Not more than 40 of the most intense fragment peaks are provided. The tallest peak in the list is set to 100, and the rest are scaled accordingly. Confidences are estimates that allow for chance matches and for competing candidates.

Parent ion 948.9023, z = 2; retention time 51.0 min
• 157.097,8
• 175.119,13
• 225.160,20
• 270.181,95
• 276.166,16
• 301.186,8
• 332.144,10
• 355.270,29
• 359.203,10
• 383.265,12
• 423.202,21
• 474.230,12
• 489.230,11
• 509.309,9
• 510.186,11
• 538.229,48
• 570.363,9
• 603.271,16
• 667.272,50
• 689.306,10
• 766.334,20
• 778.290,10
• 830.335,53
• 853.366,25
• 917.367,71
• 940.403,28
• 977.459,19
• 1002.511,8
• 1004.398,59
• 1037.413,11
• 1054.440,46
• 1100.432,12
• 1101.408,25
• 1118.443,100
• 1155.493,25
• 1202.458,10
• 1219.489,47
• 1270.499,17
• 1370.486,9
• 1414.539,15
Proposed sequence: VGLIGSC(triox)TNSSYEDM(ox)TR
Conf.: good, 90%
Mods: trioxidation on C7 and oxidation on M15
Formula: C74H121N21O33S2
Protein match: Aconitate hydratase, mitochondrial (SMACR_03518, A0A8S9A201)
Neutral mass: 1895.790 Da
Order not shown by the fragments: V1-G2, G5-S6
Fragment annotation: 175.119 y(1) | 276.166 y(2) | 423.202 y(3) | 538.229 y(4) | 667.272 y(5) | 830.335 y(6) | 917.367 y(7) | 1004.398 y(8) | 1118.443 y(9) | 1219.489 y(10) | 1370.486 y(11) | 157.097 b(2) | 270.181 b(3) | 383.265 b(4) | 359.203 y(3)-CH4SO | 474.230 y(4)-CH4SO | 603.271 y(5)-CH4SO | 766.334 y(6)-CH4SO | 853.366 y(7)-CH4SO | 940.403 y(8)-CH4SO | 1054.440 y(9)-CH4SO | 1100.432 y(9)-H2O | 1101.408 y(9)-NH3 | 1155.493 y(10)-CH4SO | 1202.458 y(10)-NH3 | 509.309 b(6)-H2O | 355.270 a(4)

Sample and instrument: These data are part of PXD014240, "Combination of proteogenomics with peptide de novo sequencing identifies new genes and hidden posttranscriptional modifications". The sample was prepared from Sordaria macrospora. Conditions of this sample: strain: R19027 (wild type); genotype: wild type; genome: PRJNA391581; material: mycelium; time: 7 days; medium: BMM liquid medium; method: trypsin digestion, pH 8. Proteolysis: trypsin.